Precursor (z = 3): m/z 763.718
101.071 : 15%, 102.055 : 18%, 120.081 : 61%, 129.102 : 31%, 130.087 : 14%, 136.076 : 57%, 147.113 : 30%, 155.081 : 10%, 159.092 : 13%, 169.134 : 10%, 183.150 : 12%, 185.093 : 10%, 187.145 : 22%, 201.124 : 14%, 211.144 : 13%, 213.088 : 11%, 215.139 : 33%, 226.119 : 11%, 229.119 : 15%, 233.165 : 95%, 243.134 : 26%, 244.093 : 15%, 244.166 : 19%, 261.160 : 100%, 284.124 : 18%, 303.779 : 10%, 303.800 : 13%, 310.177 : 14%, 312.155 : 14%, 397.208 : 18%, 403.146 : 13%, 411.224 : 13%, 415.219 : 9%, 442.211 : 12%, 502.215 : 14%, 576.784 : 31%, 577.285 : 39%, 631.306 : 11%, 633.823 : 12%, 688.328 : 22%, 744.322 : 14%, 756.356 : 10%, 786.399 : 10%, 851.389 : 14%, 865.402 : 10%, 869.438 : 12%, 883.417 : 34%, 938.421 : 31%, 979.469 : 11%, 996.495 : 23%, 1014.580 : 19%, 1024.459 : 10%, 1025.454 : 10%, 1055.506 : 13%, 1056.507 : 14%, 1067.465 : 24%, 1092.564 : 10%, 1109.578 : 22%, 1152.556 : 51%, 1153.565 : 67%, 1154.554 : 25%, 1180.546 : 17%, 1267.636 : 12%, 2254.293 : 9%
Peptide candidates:
- (pyro)-QVTDKVNDLILESYGGYTYK (99%)
PTMs: cyclisation to pyroglutamate on the N-terminus
Calculated mass: 2288.1212 Da
Cleavages seen: 12 of 19
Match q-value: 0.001
Protein: Amine oxidase (LOC116308551, A0A6P8J5B0)
Residues: 214-233
Order not shown by the fragments: Q1-T3, D4-D8, G16-Y17
Identified fragments:
101.071 imm Q
102.055 imm E
129.102 y1-H2O
130.087 y1-NH3
136.076 imm Y
147.113 y1
310.177 y2
312.155 b3
411.224 y3
442.211 b8++
631.306 y5
688.328 y6
851.389 y7
865.402 b8-H2O
883.417 b8
938.421 y8
979.469 b9-NH3
996.495 b9
1067.465 y9
1092.564 b10-NH3
1109.578 b10
1180.546 y10
Probable second peptide in the scan: FIIPGEITMDYVK (2+), giving b2 261.160, y6 756.356, y7 869.438, y9 1055.506, y10 1152.556

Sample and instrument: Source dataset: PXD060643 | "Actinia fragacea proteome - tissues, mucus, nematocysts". Sample organism: Actinia fragacea. Conditions of this sample: extract: SDT buffer protein extract, trypsin digest. enzyme=trypsin. Instrument used: Q Exactive HF. Fragmentation used: HCD.